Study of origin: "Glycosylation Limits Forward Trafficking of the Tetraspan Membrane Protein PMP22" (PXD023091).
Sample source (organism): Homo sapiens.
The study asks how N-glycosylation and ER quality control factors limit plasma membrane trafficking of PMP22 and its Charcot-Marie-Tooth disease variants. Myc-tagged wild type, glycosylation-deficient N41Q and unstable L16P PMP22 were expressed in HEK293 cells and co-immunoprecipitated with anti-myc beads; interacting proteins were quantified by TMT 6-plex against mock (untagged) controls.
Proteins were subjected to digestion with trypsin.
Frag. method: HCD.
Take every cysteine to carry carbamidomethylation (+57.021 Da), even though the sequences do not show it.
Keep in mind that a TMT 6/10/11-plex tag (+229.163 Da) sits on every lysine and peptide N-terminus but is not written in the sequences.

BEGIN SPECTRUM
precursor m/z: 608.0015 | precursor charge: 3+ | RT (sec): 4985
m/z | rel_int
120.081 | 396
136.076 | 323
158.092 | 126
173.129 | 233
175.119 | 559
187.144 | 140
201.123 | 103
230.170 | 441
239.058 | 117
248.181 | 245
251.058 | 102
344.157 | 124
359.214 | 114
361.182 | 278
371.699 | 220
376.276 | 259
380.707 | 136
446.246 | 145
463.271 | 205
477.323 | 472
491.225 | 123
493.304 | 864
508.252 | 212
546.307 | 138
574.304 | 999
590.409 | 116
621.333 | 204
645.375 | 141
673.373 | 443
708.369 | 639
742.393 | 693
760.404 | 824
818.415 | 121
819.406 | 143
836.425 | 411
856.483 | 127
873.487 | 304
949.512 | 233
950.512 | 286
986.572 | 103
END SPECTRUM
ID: ESQVSILQSLFGER - 99%
Formula: C77[13C]4H133N20[15N]O26; Theoretical neutral mass: 1820.9835 Da; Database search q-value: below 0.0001; Protein match: Origin recognition complex subunit 5 (ORC5, O43913); Species: Homo sapiens; Stretches of unproven order: G12-E13
Marked peaks: immonium F at 120.081; y1-NH3 at 158.092; int. SI-CO at 173.129; y1 at 175.119; int. SI at 201.123; whole tag at 230.170; y3-NH3 at 344.157; b1 at 359.214; y3 at 361.182; b2 at 446.246; y4-NH3 at 491.225; y4 at 508.252; a3 at 546.307; b3 at 574.304; y5 at 621.333; a4 at 645.375; b4 at 673.373; y6 at 708.369; b5-H2O at 742.393; b5 at 760.404; y7-H2O at 818.415; y7-NH3 at 819.406; y7 at 836.425; b6 at 873.487; y8 at 949.512; b7 at 986.572